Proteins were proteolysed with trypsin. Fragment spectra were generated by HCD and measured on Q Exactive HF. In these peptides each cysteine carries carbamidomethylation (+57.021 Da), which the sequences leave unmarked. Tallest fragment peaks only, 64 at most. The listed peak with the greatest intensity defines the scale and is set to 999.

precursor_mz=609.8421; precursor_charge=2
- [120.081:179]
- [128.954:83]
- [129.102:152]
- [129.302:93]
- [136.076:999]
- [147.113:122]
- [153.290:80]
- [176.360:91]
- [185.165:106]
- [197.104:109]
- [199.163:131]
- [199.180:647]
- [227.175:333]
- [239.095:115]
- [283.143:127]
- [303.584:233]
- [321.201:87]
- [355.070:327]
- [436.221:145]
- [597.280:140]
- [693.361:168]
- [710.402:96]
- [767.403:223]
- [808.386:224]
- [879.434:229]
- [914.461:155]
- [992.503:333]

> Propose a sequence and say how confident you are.
LIIADSGIGMTK [confident]

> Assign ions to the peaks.
a(2) = 199.18, b(2) = 227.18, y(10) = 992.50, y(9) = 879.43, y(8) = 808.39, y(7) = 693.36, y(1)-H2O = 129.10, y(4) = 436.22, y(1) = 147.11

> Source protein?
Histidine kinase/HSP90-like ATPase domain-containing protein (H312_01324, A0A059F2Q7), residues 72 to 83.

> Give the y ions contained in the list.
y1, y4, y7, y8, y9 and y10.